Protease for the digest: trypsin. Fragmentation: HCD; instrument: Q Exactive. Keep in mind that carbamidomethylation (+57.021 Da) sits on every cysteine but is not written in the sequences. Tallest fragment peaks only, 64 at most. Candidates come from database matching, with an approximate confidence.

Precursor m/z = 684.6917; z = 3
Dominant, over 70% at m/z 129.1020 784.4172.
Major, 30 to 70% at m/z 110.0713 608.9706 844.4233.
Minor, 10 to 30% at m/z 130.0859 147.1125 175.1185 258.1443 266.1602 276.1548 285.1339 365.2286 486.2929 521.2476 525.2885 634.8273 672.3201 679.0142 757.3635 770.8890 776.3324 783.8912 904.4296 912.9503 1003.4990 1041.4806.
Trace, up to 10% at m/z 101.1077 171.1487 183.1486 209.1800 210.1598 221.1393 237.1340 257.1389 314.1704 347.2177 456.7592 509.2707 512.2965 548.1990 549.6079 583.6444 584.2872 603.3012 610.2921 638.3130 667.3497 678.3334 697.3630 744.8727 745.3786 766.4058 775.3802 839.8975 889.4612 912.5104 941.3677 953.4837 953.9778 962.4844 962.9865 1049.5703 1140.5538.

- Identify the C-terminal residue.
  It is lysine (K).

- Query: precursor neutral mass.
  2051.053 Da. Working: subtract the proton mass 1.00728 from the m/z, then multiply by 3.

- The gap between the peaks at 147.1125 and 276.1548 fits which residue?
  Between the peaks lies a gap of 129.0423, matching glutamate (E), for which the residue mass is 129.0426.

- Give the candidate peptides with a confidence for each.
  KVHFFTQDHKPSNPLEK
Match confidence: firm, 99%

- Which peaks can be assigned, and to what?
  a1 = 101.1077; imm. H = 110.0713; y1-18 = 129.1020; y1-17 = 130.0859; y1 = 147.1125; b2-18 = 210.1598; internal VH = 237.1340; internal HF-28 = 257.1389; y2-18 = 258.1443; internal HK = 266.1602; y2 = 276.1548; internal HF = 285.1339; b3-18 = 347.2177; b3 = 365.2286; y8(2+) = 456.7592; y4 = 486.2929; internal PSNPL = 509.2707; b4 = 512.2965; y9(2+) = 525.2885; y15(3+) = 608.9706; b10(2+) = 634.8273; y11-17(2+) = 638.3130; parent-17(3+) = 679.0142; y7-18 = 766.4058; y13(2+) = 770.8890; b13-17(2+) = 775.3802; b13(2+) = 783.8912; y7 = 784.4172; y14(2+) = 844.4233; y8 = 912.5104; y15(2+) = 912.9503; b16(2+) = 953.4837; y16-17(2+) = 953.9778; y16(2+) = 962.4844; y16(2+)+i = 962.9865; b8 = 1003.4990; y9 = 1049.5703; b9 = 1140.5538